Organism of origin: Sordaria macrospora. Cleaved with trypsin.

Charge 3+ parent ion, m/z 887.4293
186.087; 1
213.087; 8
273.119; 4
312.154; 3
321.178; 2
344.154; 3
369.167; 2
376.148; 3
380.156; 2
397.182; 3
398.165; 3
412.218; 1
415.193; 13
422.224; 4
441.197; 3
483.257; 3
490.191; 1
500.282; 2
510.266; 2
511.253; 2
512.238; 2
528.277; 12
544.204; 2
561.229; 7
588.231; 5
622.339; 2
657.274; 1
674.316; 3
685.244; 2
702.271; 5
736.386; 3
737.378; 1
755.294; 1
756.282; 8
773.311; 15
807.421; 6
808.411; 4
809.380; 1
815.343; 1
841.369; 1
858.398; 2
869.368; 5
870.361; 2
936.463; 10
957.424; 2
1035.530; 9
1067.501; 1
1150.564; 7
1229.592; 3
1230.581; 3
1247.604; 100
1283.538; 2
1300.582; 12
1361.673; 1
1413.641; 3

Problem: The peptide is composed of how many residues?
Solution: The peptide is 26 residues long.

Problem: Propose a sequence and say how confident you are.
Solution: SGQAAIPDPYDNAIPDVEANSITSSK, probability 99%

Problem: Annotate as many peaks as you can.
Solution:
mz,ion
321.18,y_3
422.22,y_4
622.34,y_6
736.39,y_7
807.42,y_8
936.46,y_9
1035.53,y_10
1150.56,y_11
1247.60,y_12
273.12,b_3
344.15,b_4
415.19,b_5
528.28,b_6
1300.58,b_13
1229.59,y_12-H2O
1230.58,y_12-NH3
397.18,b_5-H2O
398.17,b_5-NH3
510.27,b_6-H2O
511.25,b_6-NH3
500.28,a_6
186.09,GQ internal
213.09,PD internal
312.15,PDV internal
376.15,DPY internal
441.20,PDVE internal
490.19,PYDN internal
512.24,PDVEA internal
561.23,PYDNA internal
588.23,PDPYD internal
674.32,PYDNAI internal
702.27,PDPYDN internal